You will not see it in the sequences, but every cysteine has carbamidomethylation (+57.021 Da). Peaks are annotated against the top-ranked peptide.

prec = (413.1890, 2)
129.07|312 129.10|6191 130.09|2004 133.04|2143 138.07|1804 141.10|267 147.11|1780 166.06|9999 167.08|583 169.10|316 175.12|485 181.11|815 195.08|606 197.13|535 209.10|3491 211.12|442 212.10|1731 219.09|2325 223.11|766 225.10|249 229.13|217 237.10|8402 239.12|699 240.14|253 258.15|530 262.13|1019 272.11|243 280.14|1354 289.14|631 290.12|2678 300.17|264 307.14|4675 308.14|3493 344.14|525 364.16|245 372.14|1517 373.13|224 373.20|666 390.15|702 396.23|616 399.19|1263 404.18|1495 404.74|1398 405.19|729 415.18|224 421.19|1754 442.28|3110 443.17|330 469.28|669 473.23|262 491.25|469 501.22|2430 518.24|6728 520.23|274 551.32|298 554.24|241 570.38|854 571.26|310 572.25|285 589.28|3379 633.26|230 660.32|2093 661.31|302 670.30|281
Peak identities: y1 +K = 147.11, y2 +C = 307.14, y3 +N = 421.19, y4 +P = 518.24, y5 +A = 589.28, y6 +A = 660.32, b1 +[Formyl]-H = 166.06, b2 +A = 237.10, b3 +A = 308.14, b4 +P = 405.19, y1-H2O = 129.10, y1-NH3 = 130.09, y2-H2O = 289.14, y5-NH3 = 572.25, b2-H2O = 219.09, b3-H2O = 290.12, b5-H2O = 501.22, a1 = 138.07, a2 = 209.10, a3 = 280.14, precursor-H2O²⁺ = 404.18, internal AP-CO = 141.10, internal AP = 169.10, internal PN = 212.10, internal AAP = 240.14, internal PNC = 372.14, internal APNC = 443.17, immonium C(cam) = 133.04
Candidate sequences:
1. [Formyl]-HAAPNCK [90%]
Modified residues: formylation on the N-terminus | Elemental formula: C33H52N12O11S | Theoretical neutral mass: 824.3599 Da | Precursor error: +4.3 ppm | Share of listed intensity explained: 78% | Backbone bonds with an ion: 6 of 6 | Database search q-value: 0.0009

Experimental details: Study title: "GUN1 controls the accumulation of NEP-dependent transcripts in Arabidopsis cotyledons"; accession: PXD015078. Sample from Arabidopsis thaliana. Proteins were proteolysed with trypsin. The mass spectrometer used for acquisition was Q Exactive.